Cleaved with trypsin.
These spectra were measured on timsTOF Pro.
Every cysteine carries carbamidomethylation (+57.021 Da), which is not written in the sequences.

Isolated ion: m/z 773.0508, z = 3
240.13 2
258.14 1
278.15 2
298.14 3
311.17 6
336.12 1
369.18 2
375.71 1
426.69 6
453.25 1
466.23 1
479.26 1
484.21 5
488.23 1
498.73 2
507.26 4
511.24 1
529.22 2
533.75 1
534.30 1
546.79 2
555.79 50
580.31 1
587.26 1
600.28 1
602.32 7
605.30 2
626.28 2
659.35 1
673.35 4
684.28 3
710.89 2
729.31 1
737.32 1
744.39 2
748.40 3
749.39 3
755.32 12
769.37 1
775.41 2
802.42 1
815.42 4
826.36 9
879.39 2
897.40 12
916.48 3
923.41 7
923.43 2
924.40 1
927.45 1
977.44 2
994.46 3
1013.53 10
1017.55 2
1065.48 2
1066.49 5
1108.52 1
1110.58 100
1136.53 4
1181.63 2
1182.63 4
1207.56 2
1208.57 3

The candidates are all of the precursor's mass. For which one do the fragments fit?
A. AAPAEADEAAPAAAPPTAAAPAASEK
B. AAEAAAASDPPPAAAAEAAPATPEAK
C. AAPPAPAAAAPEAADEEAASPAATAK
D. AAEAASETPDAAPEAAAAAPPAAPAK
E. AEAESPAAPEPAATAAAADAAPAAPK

The answer is A.

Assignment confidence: 0.99
Interpreted peaks: y6 = 602.32; y7 = 673.35; y8 = 744.39; y9 = 815.42; y10 = 916.48; y11 = 1013.53; y11 2+ = 507.26; y12 = 1110.58; y12 2+ = 555.79; y13 = 1181.63; y16 2+ = 710.89; b3 = 240.13; b4 = 311.17; b7 = 626.28; b8 = 755.32; b9 = 826.36; b10 = 897.40; b11 = 994.46; b12 = 1065.48; b13 = 1136.53; b14 = 1207.56; y2-H2O = 258.14; y5-NH3 = 488.23; y12-H2O 2+ = 546.79; b8-H2O = 737.32; b10-H2O = 879.39; int(APAE) = 369.18; int(PAEAD) = 484.21